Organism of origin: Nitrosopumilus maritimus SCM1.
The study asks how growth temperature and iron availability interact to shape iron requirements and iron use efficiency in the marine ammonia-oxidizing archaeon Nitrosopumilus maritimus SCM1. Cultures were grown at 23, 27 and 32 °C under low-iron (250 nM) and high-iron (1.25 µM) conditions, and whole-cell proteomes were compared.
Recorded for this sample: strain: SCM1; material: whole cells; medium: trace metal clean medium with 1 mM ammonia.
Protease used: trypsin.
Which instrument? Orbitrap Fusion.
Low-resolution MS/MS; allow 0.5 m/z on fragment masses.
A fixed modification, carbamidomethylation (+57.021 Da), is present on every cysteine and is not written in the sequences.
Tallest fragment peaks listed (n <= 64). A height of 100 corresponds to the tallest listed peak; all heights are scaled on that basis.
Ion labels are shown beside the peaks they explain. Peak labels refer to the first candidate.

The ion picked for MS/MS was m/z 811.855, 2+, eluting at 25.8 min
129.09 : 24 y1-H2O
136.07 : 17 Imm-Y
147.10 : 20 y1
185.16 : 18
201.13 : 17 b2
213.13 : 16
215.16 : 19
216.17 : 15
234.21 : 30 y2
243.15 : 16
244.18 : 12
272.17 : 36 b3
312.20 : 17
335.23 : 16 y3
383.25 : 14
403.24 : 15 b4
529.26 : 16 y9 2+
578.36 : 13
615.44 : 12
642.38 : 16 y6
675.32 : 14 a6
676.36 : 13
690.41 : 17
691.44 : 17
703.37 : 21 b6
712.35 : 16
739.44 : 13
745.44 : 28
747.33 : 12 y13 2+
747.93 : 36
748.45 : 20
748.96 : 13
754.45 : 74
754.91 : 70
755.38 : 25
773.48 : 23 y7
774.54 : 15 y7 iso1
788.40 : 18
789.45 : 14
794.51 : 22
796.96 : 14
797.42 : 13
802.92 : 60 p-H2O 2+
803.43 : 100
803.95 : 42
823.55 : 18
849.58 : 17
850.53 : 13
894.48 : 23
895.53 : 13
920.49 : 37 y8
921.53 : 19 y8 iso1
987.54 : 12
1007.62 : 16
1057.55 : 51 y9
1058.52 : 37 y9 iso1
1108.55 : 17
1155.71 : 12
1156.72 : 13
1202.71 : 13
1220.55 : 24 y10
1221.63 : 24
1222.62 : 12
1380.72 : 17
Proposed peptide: EAAMYHFMSGYTSK
Estimated confidence: high
Competing matches: none
Formula: C72H103N17O22S2; Calculated mass: 1621.6905 Da; Explained intensity: 36%; Backbone bonds with an ion: 11 of 13; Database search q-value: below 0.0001; Source protein: Phosphoenolpyruvate carboxykinase (ATP) (pckA, A9A589); Location: 332-345; Observed mass: 1621.695 Da; Order not fixed by the main ion series: S9-Y11